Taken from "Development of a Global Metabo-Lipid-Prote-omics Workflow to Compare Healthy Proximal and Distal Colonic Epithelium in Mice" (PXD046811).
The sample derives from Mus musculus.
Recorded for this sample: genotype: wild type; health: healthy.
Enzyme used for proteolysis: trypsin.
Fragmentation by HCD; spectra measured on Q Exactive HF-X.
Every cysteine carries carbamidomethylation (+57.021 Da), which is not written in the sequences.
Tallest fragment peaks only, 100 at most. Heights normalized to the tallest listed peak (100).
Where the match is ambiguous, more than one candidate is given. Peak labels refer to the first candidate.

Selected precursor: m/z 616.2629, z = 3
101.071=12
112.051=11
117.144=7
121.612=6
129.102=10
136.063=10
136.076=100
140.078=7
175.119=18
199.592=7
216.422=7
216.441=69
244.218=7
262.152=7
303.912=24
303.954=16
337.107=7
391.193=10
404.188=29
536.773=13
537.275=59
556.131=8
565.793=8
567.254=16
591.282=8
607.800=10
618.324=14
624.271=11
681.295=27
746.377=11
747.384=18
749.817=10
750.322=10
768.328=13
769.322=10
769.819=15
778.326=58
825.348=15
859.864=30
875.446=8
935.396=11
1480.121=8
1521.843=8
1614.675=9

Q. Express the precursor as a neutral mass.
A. The value is 1845.767 Da, the product of (m/z − 1.00728) and 3.

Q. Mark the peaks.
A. y1 +R (175.119) | y4 +GGD (404.188) | y5 +Y (567.254) | y6 +G (624.271) | y7 +G (681.295) | y8 +S (768.328) | y9 +G (825.348) | y17^2 (749.817) | y18^2 +G (778.326) | y19^2 +Y (859.864) | b11 (935.396) | y8-18 (750.322) | y18-18^2 (769.322) | y18-17^2 (769.819) | a2 (101.071) | imm. Y (136.076)

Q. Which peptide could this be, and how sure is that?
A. GAYGGDRGGSGSGSGGYGGDR (prob. 0.99)

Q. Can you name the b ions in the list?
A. b11.

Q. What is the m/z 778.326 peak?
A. The ion at m/z 778.326 is y18^2, corresponding to the last 18 residues (GGDRGGSGSGSGGYGGDR), charge 2+.